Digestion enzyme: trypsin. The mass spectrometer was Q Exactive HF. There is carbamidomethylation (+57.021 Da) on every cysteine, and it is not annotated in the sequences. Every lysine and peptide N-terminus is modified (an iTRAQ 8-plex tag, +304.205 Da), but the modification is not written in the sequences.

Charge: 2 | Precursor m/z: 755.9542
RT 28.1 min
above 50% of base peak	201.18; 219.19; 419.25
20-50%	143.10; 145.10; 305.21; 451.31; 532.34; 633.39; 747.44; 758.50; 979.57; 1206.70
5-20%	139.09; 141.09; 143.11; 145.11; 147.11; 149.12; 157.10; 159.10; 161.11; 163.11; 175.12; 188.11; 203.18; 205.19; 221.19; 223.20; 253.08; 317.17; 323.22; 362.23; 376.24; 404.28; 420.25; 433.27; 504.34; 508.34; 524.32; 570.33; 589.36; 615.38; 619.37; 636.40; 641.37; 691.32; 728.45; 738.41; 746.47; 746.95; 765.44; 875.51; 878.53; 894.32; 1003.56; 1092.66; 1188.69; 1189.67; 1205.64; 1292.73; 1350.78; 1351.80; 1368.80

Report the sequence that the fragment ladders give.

The uncharged mass of the precursor at m/z 755.9542 (2+) is 1509.894 Da.

From a start of water plus a proton (19.018), the y ions read from the C-terminal end:
y1 451.31: +432.29 = K(+304.21)
y2 508.34: +57.03 = G
y3 636.40: +128.06 = Q
y4 765.44: +129.04 = E
y5 878.53: +113.09 = L/I
y6 979.57: +101.04 = T
y7 1092.66: +113.09 = L/I
Spacing between the final y ion and MH+: 418.24 = N with the terminal +304.21

b ions: N-terminus first, starting mass one proton (1.007):
b1 419.25: +418.24 = N with the terminal +304.21
b2 532.34: +113.09 = L/I
b3 633.39: +101.05 = T
b4 746.47: +113.08 = L/I
b5 875.51: +129.04 = E
b6 1003.56: +128.05 = Q
Last b ion to whole peptide (MH+, less water): 489.33 = a gap consistent with G + K(+304.21)

Record: peptide NITLEQGK, matched; mass 1509.898 Da, calculated. Caveat: nothing in these steps tells L from I.

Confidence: confident
Fragment matches: {"b1+": 419.25, "y1+": 451.31, "a2+": 504.34, "y2+": 508.34, "b2+": 532.34, "b3-H2O+": 615.38, "y3-NH3+": 619.37, "b3+": 633.39, "y3+": 636.40, "b4-H2O+": 728.45, "b4+": 746.47, "parent-H2O++": 746.95, "parent-NH3++": 747.44, "y4+": 765.44, "b5+": 875.51, "y5+": 878.53, "y6+": 979.57, "b6+": 1003.56, "y7+": 1092.66}